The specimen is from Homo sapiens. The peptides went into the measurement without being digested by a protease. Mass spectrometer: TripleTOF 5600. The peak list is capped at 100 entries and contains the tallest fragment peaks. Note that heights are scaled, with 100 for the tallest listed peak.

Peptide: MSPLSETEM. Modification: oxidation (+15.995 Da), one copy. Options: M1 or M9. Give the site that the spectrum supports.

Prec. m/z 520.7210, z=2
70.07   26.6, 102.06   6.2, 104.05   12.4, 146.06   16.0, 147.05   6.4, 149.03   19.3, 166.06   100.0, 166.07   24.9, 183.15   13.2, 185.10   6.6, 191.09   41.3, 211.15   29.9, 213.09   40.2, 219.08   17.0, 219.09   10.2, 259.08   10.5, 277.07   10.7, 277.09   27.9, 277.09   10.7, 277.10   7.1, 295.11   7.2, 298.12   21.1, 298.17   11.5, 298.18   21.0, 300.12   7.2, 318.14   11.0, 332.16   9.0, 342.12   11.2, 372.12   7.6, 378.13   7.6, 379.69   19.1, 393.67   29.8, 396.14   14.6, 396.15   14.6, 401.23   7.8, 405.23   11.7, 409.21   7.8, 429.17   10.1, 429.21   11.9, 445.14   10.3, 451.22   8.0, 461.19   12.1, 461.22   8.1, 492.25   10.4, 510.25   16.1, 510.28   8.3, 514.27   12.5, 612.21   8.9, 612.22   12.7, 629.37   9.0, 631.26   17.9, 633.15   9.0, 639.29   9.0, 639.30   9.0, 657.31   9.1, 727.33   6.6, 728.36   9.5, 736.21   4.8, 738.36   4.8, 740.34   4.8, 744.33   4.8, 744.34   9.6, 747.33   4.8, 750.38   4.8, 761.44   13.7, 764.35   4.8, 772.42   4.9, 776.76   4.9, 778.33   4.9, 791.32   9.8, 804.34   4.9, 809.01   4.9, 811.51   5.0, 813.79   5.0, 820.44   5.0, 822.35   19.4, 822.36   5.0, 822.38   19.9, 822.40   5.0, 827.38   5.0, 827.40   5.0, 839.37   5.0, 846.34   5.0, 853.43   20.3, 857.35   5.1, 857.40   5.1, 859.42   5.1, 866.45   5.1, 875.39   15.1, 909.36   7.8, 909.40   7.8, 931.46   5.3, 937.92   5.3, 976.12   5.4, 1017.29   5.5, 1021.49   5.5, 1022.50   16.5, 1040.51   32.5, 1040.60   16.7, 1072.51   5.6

Result: site M9, MSPLSETEM[+15.9949]. The evidence from y1 at 166.06, b2 at 219.08 and y7 at 822.35 fits M9 and not M1.

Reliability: 0.98
Interpreted peaks:
  70.07 immonium P
  102.06 immonium E
  104.05 immonium M
  166.06 y1
  191.09 a2
  219.08 b2
  277.09 y2-H2O
  298.12 b3-H2O
  378.13 y3-H2O
  396.14 y3
  429.21 b4
  461.19 y4-CH4SO
  612.22 y5
  657.31 PLSETE internal
  804.34 y7-H2O
  822.35 y7
  875.39 b8
  909.40 y8